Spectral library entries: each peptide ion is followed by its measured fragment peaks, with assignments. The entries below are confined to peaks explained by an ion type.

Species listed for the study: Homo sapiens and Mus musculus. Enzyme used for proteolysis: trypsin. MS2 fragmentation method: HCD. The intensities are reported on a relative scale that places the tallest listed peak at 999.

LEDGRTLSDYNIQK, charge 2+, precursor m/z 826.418
```text
101.071 = 306 (immonium Q)
129.102 = 805 (y1-H2O+)
130.086 = 348 (y1-NH3+)
136.076 = 511 (immonium Y)
147.113 = 505 (y1+)
215.139 = 304 (a2+)
242.149 = 116 (internal-IQ)
243.133 = 340 (b2+)
257.160 = 602 (y2-H2O+)
258.144 = 999 (y2-NH3+)
275.170 = 442 (y2+)
278.112 = 227 (internal-YN)
388.258 = 125 (y3+)
502.296 = 83 (y4+)
571.286 = 61 (b5+)
665.359 = 254 (y5+)
785.414 = 91 (b7+)
987.473 = 732 (b9+)
1150.528 = 222 (b10+)
1264.592 = 795 (b11+)
1377.654 = 310 (b12+)
1505.699 = 125 (b13+)
1506.689 = 221 (b13+ iso1)
```
Confidence: secure, 99%

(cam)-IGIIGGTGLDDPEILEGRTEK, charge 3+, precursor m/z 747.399
```text
129.102 = 76 (y1-H2O+)
130.086 = 35 (y1-NH3+)
143.118 = 778 (a1+)
147.113 = 68 (y1+)
171.113 = 58 (b1+)
199.180 = 64 (internal-II-CO)
200.139 = 123 (a2+)
227.102 = 55 (internal-PE)
227.175 = 34 (internal-II)
228.134 = 999 (b2+)
313.223 = 52 (a3+)
341.218 = 333 (b3+)
586.319 = 104 (y10++)
590.326 = 114 (y5+)
701.346 = 35 (y12++)
719.368 = 103 (y6+)
786.398 = 40 (y14++)
832.452 = 145 (y7+)
865.435 = 51 (y16++)
893.944 = 179 (y17++)
945.537 = 61 (y8+)
950.485 = 109 (y18++)
1035.542 = 41 (y20++)
1171.631 = 345 (y10+)
1286.659 = 61 (y11+)
1401.687 = 57 (y12+)
```
Confidence: probable, 85%